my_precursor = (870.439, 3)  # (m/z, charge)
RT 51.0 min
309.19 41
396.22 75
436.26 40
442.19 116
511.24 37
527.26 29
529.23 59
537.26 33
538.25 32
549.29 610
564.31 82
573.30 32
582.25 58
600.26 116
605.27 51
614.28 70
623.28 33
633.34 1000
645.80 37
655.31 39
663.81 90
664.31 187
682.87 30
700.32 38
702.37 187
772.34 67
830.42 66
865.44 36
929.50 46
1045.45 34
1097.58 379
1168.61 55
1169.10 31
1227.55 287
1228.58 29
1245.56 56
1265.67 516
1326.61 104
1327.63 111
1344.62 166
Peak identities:
633.34	y12++
549.29	y10++
1265.67	y12
1097.58	y10
1227.55	b14-H2O
702.37	y6
1344.62	b15
442.19	b5
600.26	b7
1327.63	b15-H2O 13C
1326.61	b15-H2O
564.31	int. PAPAVQ
396.22	int. PAVQ
772.34	b9
830.42	y7
529.23	b6
582.25	b7-H2O
1245.56	b14
1168.61	y11
929.50	y8
1045.45	b12
682.87	y13++
Matches:
1. GDTPASATAGDTLSVPAPAVQPEESLK (0.90)
Mods: none
Monoisotopic mass: 2608.2868 Da
Backbone bonds with an ion: 12 of 26
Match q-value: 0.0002
From protein: Isoform 2 of MICOS complex subunit MIC60 (IMMT, Q16891-2)
Organism: Homo sapiens

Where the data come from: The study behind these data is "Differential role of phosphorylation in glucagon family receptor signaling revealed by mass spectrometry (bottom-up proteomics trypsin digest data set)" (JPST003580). This one is from Homo sapiens. Sample conditions: strain: FreeStyle 293-F; material: cells; treatment: biotinylated GCGR agonist; dose: 1 µM; time: 10 min. enzyme=trypsin.